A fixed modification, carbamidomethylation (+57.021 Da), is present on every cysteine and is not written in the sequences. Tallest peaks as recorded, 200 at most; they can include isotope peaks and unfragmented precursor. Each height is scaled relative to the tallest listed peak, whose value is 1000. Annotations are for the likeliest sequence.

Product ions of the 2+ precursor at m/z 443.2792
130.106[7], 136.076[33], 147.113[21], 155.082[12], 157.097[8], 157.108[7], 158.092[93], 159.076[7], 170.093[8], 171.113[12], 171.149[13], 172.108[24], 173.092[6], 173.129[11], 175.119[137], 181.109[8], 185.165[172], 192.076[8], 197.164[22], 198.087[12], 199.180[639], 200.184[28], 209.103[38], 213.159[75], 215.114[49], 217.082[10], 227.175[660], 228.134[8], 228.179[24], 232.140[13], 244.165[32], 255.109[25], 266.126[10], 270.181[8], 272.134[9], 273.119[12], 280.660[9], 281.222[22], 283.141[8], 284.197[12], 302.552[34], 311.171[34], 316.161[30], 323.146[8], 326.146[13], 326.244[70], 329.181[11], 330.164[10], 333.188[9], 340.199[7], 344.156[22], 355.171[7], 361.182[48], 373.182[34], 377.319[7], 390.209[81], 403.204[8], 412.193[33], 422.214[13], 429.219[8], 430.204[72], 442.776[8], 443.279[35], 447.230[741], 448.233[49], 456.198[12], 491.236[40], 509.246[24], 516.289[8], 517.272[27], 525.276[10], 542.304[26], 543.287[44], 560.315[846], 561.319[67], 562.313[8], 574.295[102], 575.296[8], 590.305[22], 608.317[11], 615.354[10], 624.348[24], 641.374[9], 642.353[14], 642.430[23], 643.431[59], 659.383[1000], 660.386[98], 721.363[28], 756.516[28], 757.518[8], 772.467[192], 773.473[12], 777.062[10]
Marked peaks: 157.11: y1-H2O; 158.09: y1-NH3; 159.08: internal GT; 171.11: internal LG; 175.12: y1; 185.17: internal LV-CO; 199.18: a2; 200.18: a2+i; 213.16: internal LV; 215.11: y2-NH3; 227.18: b2; 228.13: internal LGG; 228.18: b2+i; 232.14: y2; 270.18: internal VLG; 273.12: internal GGTG; 280.66: y6²⁺; 316.16: y3-NH3; 326.24: b3; 329.18: internal LGGT; 333.19: y3; 373.18: y4-NH3; 390.21: y4; 429.22: y5-H2O; 430.20: y5-NH3; 443.28: p²⁺; 447.23: y5; 448.23: y5+i; 542.30: y6-H2O; 543.29: y6-NH3; 560.32: y6; 561.32: y6+i; 641.37: y7-H2O; 642.35: y7-NH3; 659.38: y7; 660.39: y7+i; 772.47: y8; 773.47: y8+i
Match: ILVLGGTGR
P(correct): 99%
Formula: C39H72N12O11
Matched intensity: 83%
Bonds covered: 8 of 8
Protein: Saccharopine dehydrogenase NADP binding domain-containing protein (KK1_021672, A0A151TLY9)
Position in protein: 43-51
Stretches of unproven order: none
Another precursor seems to contribute: AHGGVSVFGGVGER, 3+, precursor 443.56. Ions: 209.10: b2; 266.13: b3; 323.15: b4; 361.18: y3; 422.21: b5; 509.25: b6; 517.27: y5; 574.30: y6; 608.32: b7; 721.36: y7

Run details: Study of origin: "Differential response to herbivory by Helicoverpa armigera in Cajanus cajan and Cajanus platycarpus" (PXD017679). The specimen is from Cajanus cajan. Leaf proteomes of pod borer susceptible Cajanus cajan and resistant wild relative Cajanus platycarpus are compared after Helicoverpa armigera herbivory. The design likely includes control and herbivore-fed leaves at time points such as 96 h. Sample conditions: material: leaf. Proteins were cut into peptides with trypsin. The experiment used Q Exactive HF as its mass spectrometer.